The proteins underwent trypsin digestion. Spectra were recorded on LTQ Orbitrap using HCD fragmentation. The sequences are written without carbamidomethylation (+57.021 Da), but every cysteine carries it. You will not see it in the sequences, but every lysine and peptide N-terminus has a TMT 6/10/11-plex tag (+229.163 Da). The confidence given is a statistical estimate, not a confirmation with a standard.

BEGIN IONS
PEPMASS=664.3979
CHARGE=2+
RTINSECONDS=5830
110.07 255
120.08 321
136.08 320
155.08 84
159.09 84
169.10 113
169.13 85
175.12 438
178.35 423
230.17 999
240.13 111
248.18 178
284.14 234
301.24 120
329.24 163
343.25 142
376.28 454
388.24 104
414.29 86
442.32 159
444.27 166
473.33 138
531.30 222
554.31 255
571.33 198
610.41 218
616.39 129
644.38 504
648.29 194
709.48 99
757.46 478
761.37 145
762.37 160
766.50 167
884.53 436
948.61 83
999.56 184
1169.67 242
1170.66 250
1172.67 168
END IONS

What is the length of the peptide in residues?
Residue count: 9.

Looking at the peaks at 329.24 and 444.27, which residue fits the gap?
Observed 115.03, residue mass 115.03, matched to aspartate (D).

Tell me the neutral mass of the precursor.
1326.781 Da [(m/z − 1.00728) × 2].

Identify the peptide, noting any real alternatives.
VDSLIPWIR (99%)

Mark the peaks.
175.12 y1
571.33 y4
884.53 y7
999.56 y8
329.24 b1
444.27 b2
531.30 b3
644.38 b4
757.46 b5
554.31 y4-NH3
301.24 a1
616.39 a4
159.09 imm W
230.17 intact tag

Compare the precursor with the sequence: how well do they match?
Expected m/z 664.4004; deviation -3.8 ppm.

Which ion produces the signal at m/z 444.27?
The ion observed at m/z 444.27 is b2. It represents the first 2 residues (VD), charge 1+.

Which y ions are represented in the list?
y1, y4, y7 and y8.

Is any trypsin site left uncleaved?
No.